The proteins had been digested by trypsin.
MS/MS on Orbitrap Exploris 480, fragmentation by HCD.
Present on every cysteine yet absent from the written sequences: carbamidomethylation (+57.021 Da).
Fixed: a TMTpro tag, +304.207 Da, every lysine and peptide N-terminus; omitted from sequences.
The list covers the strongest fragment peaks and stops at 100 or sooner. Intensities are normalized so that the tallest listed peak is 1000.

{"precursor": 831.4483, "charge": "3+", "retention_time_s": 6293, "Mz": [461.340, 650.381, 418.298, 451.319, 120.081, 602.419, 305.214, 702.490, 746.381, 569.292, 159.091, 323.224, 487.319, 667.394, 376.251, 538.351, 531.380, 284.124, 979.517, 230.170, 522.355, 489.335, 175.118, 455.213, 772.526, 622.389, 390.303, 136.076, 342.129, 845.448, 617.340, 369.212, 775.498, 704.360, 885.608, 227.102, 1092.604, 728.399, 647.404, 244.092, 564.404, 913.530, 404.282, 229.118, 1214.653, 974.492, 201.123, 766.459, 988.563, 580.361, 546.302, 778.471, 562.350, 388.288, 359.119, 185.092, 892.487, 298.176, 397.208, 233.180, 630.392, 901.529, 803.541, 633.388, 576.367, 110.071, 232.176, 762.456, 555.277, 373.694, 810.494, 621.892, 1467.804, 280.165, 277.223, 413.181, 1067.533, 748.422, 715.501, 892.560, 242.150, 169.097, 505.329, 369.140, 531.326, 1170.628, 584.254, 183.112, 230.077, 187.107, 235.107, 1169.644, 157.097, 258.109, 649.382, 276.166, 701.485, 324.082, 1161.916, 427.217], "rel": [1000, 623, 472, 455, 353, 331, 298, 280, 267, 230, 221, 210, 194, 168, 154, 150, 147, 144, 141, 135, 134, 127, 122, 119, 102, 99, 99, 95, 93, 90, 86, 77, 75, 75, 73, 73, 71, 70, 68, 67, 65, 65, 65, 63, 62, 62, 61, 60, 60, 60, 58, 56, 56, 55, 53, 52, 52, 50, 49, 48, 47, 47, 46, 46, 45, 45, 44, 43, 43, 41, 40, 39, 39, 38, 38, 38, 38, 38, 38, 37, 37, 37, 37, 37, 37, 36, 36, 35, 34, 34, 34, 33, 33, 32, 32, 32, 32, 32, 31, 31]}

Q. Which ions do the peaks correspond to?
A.
mz,ion
175.118,y1 +R
531.326,y5
630.392,y6 +V
892.487,y8 +FD
979.517,y9 +S
1092.604,y10 +L
704.360,y12^2+ +EW
418.298,b1 +L
531.380,b2 +L
602.419,b3 +A
901.529,b6 +PSD
988.563,b7 +S
1214.653,b9 +PE
728.399,y7-NH3
390.303,a1
369.212,internal LAPS
413.181,internal PEW
120.081,imm F
159.091,imm W
305.214,tag ion

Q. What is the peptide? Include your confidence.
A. LLAPSDSPEWLSFDVTGVVR
Confidence: 0.99

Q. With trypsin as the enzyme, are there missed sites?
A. No missed cleavages.

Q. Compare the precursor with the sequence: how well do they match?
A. Computed m/z 831.4501, giving -2.1 ppm error.

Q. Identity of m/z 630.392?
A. Ion: y6. m/z: 630.392. Corresponds to the last 6 residues (VTGVVR), charge 1+.

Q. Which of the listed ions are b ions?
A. b1, b2, b3, b6, b7 and b9.